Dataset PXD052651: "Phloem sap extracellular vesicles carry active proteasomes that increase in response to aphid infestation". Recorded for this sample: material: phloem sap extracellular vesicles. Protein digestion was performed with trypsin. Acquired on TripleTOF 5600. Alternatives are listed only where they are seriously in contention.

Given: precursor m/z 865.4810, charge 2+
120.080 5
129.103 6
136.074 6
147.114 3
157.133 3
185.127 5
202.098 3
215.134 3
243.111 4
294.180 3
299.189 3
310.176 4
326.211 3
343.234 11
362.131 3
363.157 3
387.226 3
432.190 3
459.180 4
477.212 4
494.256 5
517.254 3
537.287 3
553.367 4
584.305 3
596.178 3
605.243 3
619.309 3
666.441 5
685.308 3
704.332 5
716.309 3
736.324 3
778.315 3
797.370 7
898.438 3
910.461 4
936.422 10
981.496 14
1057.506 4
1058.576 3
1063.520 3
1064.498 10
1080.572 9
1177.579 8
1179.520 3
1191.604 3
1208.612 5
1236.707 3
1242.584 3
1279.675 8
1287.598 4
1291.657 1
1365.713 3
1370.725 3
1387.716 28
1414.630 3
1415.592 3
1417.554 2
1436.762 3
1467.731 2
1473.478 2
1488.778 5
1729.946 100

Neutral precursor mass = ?
1728.947 Da, which is the difference m/z − 1.00728 multiplied by 2.

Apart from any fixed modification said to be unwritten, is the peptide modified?
None to report.

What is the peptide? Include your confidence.
KLTPLLQGEQQEAFK (almost certain)

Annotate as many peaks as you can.
120.080 → Imm-F
129.103 → y1-18
147.114 → y1
294.180 → y2
326.211 → b3-17
343.234 → b3
494.256 → y4
553.367 → b5
1064.498 → y9
1177.579 → y10
1236.707 → b11
1365.713 → b12
1387.716 → y12
1436.762 → b13
1488.778 → y13
1729.946 → precursor

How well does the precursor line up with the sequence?
The m/z should be 865.4778 in theory, so the error is +3.7 ppm.